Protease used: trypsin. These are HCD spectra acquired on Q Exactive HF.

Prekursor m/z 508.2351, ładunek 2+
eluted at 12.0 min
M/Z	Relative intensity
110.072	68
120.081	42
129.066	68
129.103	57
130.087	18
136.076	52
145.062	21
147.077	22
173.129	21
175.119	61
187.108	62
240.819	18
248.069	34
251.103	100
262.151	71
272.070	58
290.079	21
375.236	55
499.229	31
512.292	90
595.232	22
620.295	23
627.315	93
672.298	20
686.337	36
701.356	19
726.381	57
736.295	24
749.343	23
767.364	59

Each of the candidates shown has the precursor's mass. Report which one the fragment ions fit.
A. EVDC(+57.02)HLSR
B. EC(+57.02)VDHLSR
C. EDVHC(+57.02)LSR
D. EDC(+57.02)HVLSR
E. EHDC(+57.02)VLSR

Choose B, EC(+57.02)VDHLSR. Matched b and y ions: 4 for A, 7 for B, 3 for C, 3 for D and 3 for E.

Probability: 99%
Annotated peaks:
627.315 y5
512.292 y4
262.151 y2
110.072 immonium H
175.119 y1
272.070 b2-H2O
726.381 y6
375.236 y3
499.229 parent-H2O 2+
736.295 b6-H2O
290.079 b2